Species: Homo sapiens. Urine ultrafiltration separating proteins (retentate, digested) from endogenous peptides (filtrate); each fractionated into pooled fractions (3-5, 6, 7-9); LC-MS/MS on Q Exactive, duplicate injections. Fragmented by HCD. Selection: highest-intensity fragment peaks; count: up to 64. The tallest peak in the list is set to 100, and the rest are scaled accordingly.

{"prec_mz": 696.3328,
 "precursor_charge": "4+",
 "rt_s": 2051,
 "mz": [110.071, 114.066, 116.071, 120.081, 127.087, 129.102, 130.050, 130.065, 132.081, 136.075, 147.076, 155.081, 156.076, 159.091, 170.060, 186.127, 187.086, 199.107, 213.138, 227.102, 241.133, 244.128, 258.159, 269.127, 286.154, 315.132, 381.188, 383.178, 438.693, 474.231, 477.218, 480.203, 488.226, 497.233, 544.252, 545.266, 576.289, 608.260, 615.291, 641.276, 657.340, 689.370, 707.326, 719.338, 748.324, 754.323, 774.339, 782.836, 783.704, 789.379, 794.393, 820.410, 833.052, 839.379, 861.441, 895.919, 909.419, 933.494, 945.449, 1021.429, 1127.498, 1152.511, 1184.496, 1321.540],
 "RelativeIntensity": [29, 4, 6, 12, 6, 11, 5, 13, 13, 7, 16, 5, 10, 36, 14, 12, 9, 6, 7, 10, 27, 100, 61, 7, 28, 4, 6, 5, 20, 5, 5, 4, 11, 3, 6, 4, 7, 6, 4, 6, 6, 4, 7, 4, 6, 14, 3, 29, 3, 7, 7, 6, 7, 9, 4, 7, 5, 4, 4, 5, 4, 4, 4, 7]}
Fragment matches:
147.076 y1
244.128 y2
381.188 y3
544.252 y4
657.340 y5
794.393 y6
909.419 y7
1152.511 y9
641.276 y10^2+
754.323 y12^2+
782.836 y13^2+
839.379 y14^2+
895.919 y15^2+
945.449 y16^2+
789.379 y20^3+
833.052 y21^3+
286.154 b2
383.178 b6^2+
130.050 y1-NH3
227.102 y2-NH3
748.324 b6-NH3
438.693 b7-NH3^2+
488.226 b8-NH3^2+
258.159 a2
127.087 internal-GP-CO
155.081 internal-GP
477.218 internal-PNHQ
480.203 internal-MPNH
576.289 internal-PNHQV
689.370 internal-PNHQVL
110.071 imm(H)
136.075 imm(Y)
159.091 imm(W)
Peptide: WVMPNHQVLLGPEEDQDHIYHPQ [confident, 99%]
Modifications: none; Formula: C125H180N34O37S; Calculated mass: 2781.2969 Da; Precursor error: +1.9 ppm; Bonds covered: 17 of 22; From protein: Proline-rich acidic protein 1 (PRAP1, Q96NZ9); Position in protein: 129-151; Order taken from the database: W1-V2, P4-H6, P12-E13, D15-Q16